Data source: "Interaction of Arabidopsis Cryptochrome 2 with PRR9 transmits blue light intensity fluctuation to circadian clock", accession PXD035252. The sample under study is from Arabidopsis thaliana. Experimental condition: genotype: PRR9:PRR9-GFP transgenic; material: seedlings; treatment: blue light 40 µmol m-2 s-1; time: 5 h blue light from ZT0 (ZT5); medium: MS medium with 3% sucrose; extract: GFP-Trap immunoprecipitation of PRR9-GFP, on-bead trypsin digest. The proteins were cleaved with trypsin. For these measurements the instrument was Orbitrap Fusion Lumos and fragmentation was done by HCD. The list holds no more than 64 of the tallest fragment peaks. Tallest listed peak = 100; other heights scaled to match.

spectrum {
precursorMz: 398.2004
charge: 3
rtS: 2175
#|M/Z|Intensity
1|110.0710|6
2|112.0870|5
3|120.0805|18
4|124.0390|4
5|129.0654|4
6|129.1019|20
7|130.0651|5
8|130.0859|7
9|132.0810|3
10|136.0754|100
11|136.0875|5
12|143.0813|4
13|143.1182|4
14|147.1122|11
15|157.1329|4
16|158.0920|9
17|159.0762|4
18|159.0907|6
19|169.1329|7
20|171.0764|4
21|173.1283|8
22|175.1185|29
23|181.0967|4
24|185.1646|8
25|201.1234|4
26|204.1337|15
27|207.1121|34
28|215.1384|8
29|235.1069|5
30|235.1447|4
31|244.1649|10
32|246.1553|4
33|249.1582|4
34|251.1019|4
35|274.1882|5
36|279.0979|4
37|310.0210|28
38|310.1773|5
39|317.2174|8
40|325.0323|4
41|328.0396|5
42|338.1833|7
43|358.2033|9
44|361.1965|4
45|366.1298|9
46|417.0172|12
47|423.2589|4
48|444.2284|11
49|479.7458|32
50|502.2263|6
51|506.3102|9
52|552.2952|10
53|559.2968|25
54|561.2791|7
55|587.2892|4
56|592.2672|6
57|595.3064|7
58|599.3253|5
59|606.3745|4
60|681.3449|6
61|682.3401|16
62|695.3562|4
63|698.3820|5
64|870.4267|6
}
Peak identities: y1 +R 175.1185, y2 +W 361.1965, y4 +PT 559.2968, y5++ +R 358.2033, y7++ +GD 444.2284, y8++ +A 479.7458, y9++ +Y 561.2791, b2 +AY 235.1069, y1-NH3 158.0920, y7-NH3 870.4267, a2 207.1121, int AG 129.0654, Imm-R-NH3 112.0870, Imm-Y 136.0754, Imm-W 159.0907
Putative peptide: AYAGDRPTWR
Confidence: 99%
Modified residues: none
Formula: C53H77N17O15
Matched intensity: 45%
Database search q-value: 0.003
Order not fixed by the main ion series: G4-D5, P7-T8